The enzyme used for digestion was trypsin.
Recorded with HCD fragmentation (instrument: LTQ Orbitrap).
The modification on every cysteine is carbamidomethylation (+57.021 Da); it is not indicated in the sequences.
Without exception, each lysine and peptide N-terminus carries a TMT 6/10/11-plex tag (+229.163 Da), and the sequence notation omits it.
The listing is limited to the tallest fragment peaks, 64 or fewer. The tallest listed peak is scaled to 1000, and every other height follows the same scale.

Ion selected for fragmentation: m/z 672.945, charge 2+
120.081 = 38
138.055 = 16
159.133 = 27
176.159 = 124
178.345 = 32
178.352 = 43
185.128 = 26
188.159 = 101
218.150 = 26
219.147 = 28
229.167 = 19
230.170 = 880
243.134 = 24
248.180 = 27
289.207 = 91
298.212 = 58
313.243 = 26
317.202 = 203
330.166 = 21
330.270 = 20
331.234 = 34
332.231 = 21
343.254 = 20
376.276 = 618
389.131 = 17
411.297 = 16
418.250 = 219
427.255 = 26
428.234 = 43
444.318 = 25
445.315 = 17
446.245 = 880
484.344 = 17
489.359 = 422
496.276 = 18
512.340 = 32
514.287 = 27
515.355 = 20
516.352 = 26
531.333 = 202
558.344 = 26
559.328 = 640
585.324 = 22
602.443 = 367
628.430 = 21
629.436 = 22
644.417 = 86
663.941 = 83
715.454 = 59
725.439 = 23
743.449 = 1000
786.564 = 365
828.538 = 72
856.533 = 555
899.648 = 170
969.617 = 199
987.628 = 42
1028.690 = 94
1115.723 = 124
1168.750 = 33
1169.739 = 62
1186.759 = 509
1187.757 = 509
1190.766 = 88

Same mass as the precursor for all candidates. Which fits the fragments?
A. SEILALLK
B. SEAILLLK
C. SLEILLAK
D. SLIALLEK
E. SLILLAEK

A, which is SEILALLK. b and y ion matches: 12 for A, 10 for B, 6 for C, 4 for D and 4 for E.

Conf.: 99%
Peaks accounted for: 743.449 [b5], 446.245 [b2], 230.170 [whole tag], 559.328 [b3], 376.276 [y1], 856.533 [b6], 489.359 [y2], 602.443 [y3], 786.564 [y5], 418.250 [a2], 317.202 [b1], 531.333 [a3], 969.617 [b7], 899.648 [y6], 1028.690 [y7], 289.207 [a1], 663.941 [precursor-H2O 2+], 828.538 [a6], 715.454 [a5], 298.212 [internal ILA], 428.234 [b2-H2O], 185.128 [internal LA], 427.255 [internal EILA], 243.134 [internal EI], 725.439 [b5-H2O], 411.297 [internal ILAL]